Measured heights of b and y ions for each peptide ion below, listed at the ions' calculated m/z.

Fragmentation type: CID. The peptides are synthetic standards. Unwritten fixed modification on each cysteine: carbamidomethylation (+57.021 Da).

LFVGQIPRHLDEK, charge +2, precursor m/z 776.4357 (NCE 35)
• 261.160 9 b_2
• 276.155 16 y_2
• 360.228 3 b_3
• 391.182 6 y_3
• 399.217 1 y_6^2
• 417.250 2 b_4
• 447.743 1 y_7^2
• 456.277 1 b_8^2
• 504.266 7 y_4
• 504.285 7 y_8^2
• 524.806 2 b_9^2
• 545.308 10 b_5
• 568.315 3 y_9^2
• 581.348 3 b_10^2
• 596.825 15 y_10^2
• 638.862 22 b_11^2
• 641.325 17 y_5
• 646.359 39 y_11^2
• 658.392 13 b_6
• 703.383 38 b_12^2
• 719.894 14 y_12^2
• 755.445 5 b_7
• 797.426 4 y_6
• 894.479 100 y_7
• 911.546 10 b_8
• 1007.563 21 y_8
• 1048.605 11 b_9
• 1135.622 4 y_9
• 1161.689 14 b_10
• 1192.643 28 y_10
• 1276.716 67 b_11
• 1291.712 7 y_11
• 1405.759 4 b_12
• 1438.780 1 y_12

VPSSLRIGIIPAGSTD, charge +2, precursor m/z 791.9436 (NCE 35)
• 235.092 1 y_2
• 284.160 1 b_3
• 322.124 1 y_3
• 371.193 1 b_4
• 379.146 1 y_4
• 450.183 1 y_5
• 484.277 1 b_5
• 518.829 1 b_10^2
• 547.236 70 y_6
• 550.309 1 y_11^2
• 567.356 1 b_11^2
• 602.874 2 b_12^2
• 631.385 2 b_13^2
• 640.378 5 b_6
• 650.367 1 y_13^2
• 660.320 17 y_7
• 674.901 6 b_14^2
• 693.883 1 y_14^2
• 725.425 10 b_15^2
• 742.409 10 y_15^2
• 753.462 6 b_7
• 773.404 10 y_8
• 810.483 2 b_8
• 830.425 2 y_9
• 923.567 18 b_9
• 943.509 3 y_10
• 1036.651 100 b_10
• 1099.611 4 y_11
• 1133.704 1 b_11
• 1204.741 4 b_12
• 1212.695 1 y_12
• 1261.763 2 b_13
• 1299.727 1 y_13
• 1348.795 1 b_14
• 1386.759 2 y_14
• 1449.842 1 b_15
• 1483.812 1 y_15

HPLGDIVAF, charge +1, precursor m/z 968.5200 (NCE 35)
• 336.192 1 y_3
• 348.203 4 b_3
• 405.224 3 b_4
• 449.276 1 y_4
• 520.251 9 b_5
• 564.303 1 y_5
• 621.324 5 y_6
• 633.336 28 b_6
• 732.404 77 b_7
• 734.408 60 y_7
• 803.441 100 b_8
• 831.461 95 y_8

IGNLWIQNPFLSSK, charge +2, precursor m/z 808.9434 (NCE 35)
• 234.145 1 y_2
• 285.156 9 b_3
• 321.177 17 y_3
• 398.240 10 b_4
• 434.261 5 y_4
• 517.287 1 y_9^2
• 581.329 2 y_5
• 584.319 26 b_5
• 610.327 3 y_10^2
• 666.869 3 y_11^2
• 678.382 41 y_6
• 697.403 18 b_6
• 723.891 4 y_12^2
• 752.401 2 y_13^2
• 792.425 52 y_7
• 825.462 9 b_7
• 920.484 79 y_8
• 939.505 10 b_8
• 1033.568 100 y_9
• 1036.557 1 b_9
• 1183.626 4 b_10
• 1219.647 81 y_10
• 1296.710 18 b_11
• 1332.731 8 y_11
• 1383.742 5 b_12
• 1446.774 1 y_12
• 1470.774 2 b_13
• 1503.795 1 y_13